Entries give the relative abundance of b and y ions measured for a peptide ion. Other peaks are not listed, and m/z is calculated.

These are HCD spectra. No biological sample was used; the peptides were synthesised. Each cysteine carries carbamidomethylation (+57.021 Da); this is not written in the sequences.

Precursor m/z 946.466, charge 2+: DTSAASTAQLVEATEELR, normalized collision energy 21
175.119 4 y1
217.082 2 b2
288.203 3 y2
375.151 6 b4
417.246 4 y3
446.188 15 b5
533.220 6 b6
546.288 8 y4
634.268 3 b7
647.336 9 y5
705.305 5 b8
718.373 14 y6
759.394 2 y14^2+
794.912 3 y15^2+
833.364 7 b9
838.429 3 y16^2+
847.416 31 y7
946.484 100 y8
1045.516 10 b11
1059.568 18 y9
1174.559 4 b12
1187.627 21 y10
1245.596 3 b13
1258.664 15 y11
1346.643 2 b14
1359.711 10 y12
1446.743 16 y13
1517.781 7 y14

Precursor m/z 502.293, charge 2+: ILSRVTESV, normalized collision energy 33
118.086 23 y1
205.118 36 y2
227.175 12 b2
470.309 7 b4
569.377 4 b5
670.425 10 b6
690.378 3 y6
777.410 100 y7
799.467 47 b7
886.499 21 b8
890.494 46 y8

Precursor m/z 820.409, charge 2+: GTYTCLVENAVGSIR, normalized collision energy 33
159.076 4 b2
175.119 18 y1
288.203 8 y2
322.140 5 b3
375.235 11 y3
423.187 14 b4
432.257 53 y4
531.325 25 y5
583.218 3 b5
602.362 20 y6
609.319 3 y11^2+
696.302 4 b6
716.405 44 y7
795.371 2 b7
845.448 100 y8
944.516 90 y9
1057.600 51 y10
1109.493 2 b10
1217.631 44 y11
1318.678 22 y12
1481.742 2 y13